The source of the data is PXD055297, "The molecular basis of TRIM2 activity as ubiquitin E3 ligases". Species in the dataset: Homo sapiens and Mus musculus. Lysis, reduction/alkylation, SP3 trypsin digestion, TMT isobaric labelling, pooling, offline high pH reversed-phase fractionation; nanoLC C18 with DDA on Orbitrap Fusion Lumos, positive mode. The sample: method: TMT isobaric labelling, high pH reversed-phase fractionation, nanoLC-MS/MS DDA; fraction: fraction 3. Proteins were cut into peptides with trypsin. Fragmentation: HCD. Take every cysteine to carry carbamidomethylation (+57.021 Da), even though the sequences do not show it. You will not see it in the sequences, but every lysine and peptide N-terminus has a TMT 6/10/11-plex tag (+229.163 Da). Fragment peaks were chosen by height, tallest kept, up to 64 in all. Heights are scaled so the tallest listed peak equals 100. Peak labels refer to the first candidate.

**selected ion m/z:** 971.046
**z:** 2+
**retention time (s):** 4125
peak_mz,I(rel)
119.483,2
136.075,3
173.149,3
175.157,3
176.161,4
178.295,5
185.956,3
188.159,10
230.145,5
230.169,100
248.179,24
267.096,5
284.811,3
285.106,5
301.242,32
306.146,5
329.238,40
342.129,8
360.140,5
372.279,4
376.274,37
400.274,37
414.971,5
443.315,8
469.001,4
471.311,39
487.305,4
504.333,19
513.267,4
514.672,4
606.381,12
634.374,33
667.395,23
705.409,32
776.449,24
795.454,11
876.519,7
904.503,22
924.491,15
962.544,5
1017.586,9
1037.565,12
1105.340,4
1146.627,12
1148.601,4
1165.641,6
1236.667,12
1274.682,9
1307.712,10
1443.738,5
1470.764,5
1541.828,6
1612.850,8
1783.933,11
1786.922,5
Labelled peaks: 376.274 y_1 +K, 504.333 y_2 +Q, 667.395 y_3 +Y, 795.454 y_4 +Q, 924.491 y_5 +E, 1037.565 y_6 +L, 1165.641 y_7 +Q, 1236.667 y_8 +A, 1307.712 y_9 +A, 1470.764 y_10 +Y, 1541.828 y_11 +A, 1612.850 y_12 +A, 329.238 b_1 +V, 400.274 b_2 +A, 471.311 b_3 +A, 634.374 b_4 +Y, 705.409 b_5 +A, 776.449 b_6 +A, 904.503 b_7 +Q, 1017.586 b_8 +L, 1146.627 b_9 +E, 1274.682 b_10 +Q, 487.305 y_2-17, 1148.601 y_7-17, 301.242 a_1, 372.279 a_2, 443.315 a_3, 606.381 a_4, 306.146 int AAY, 136.075 Y immonium, 230.169 whole tag
Peptide: VAAYAAQLEQYQK
Match confidence: 99%
Modified residues: only the fixed ones; Molecular formula: C83[13C]8H143N19[15N]2O25; Calculated mass: 1940.0773 Da; Intensity explained: 81%; Bonds covered: 12 of 12; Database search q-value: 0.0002; Protein: Beta-soluble NSF attachment protein (NAPB, Q9H115)